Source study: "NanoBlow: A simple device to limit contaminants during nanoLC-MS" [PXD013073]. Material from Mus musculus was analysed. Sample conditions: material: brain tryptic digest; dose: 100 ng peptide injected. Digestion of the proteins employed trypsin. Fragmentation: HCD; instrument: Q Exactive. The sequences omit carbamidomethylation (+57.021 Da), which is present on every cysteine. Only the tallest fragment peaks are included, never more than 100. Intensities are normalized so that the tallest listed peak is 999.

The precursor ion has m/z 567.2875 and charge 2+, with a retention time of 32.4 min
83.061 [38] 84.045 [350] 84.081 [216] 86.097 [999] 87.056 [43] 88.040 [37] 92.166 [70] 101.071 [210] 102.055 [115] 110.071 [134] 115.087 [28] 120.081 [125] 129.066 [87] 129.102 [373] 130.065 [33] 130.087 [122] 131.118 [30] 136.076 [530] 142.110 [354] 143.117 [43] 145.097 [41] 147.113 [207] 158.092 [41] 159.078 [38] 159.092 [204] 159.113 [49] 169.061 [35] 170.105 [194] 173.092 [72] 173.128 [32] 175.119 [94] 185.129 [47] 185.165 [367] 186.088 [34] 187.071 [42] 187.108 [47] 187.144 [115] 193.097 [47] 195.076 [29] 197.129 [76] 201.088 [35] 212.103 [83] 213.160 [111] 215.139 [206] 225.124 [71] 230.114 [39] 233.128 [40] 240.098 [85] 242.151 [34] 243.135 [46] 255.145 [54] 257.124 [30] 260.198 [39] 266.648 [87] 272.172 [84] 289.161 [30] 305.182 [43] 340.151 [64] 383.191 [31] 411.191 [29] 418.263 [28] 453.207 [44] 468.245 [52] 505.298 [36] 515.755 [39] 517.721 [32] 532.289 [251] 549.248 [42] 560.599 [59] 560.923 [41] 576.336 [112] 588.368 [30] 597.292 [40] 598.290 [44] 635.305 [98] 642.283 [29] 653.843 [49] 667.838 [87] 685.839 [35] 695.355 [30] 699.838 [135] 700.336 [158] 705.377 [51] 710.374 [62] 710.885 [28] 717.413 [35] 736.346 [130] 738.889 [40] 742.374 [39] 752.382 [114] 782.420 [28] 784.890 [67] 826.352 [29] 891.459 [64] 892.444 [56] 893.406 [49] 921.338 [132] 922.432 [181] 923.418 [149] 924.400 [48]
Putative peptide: ELDAEASGTLK
Confidence in the match: confident
Could also be: none close
Precursor mass error: -0.6 ppm
Intensity explained: 32%
Protein: Protein unc-13 homolog A (Unc13a, Q4KUS2)
Protein's organism: Mus musculus
Order not shown by the fragments: E1-L2, D3-A4, G8-T9
Peaks accounted for: 84.05 = Imm-E-H2O; 84.08 = Imm-K-NH3; 86.10 = Imm-L/I; 88.04 = Imm-D; 102.06 = a1+; 129.10 = y1-H2O+; 130.09 = y1-NH3+; 147.11 = y1+; 215.14 = a2+; 225.12 = b2-H2O+; 243.14 = b2+; 260.20 = y2+; 340.15 = b3-H2O+; 411.19 = b4-H2O+; 418.26 = y4+; 505.30 = y5+; 576.34 = y6+; 705.38 = y7+